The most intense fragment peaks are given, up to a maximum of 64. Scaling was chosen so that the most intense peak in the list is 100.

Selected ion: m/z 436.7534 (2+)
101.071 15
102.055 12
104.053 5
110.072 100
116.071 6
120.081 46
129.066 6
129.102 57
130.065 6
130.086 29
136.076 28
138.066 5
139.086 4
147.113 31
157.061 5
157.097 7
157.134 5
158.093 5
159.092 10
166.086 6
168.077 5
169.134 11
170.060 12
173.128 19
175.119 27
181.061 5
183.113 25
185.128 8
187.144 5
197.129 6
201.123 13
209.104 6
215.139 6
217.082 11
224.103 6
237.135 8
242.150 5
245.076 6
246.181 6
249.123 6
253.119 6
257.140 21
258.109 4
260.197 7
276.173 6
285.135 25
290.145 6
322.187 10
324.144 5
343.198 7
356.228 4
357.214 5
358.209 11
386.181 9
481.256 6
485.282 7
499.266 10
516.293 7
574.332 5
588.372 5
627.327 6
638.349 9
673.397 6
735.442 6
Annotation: 110.072 immonium H, 129.102 y1-H2O, 120.081 immonium F, 147.113 y1, 130.086 y1-NH3, 285.135 b2, 257.140 a2, 101.071 immonium Q, 499.266 b4, 386.181 b3, 343.198 internal TLQ, 246.181 y2, 627.327 b5, 481.256 b4-H2O, 735.442 y6, 588.372 y5, 357.214 y3-NH3, 356.228 y3-H2O
Peptide matches:
#1 HFTLQVK (secure)
Modified residues: none
Bonds covered: 6 of 6
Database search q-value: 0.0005
Order not shown by the fragments: none

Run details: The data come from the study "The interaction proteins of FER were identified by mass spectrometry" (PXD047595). Derived from Arabidopsis thaliana. Proteolysis: trypsin. For these measurements the instrument was Q Exactive Plus and fragmentation was done by HCD.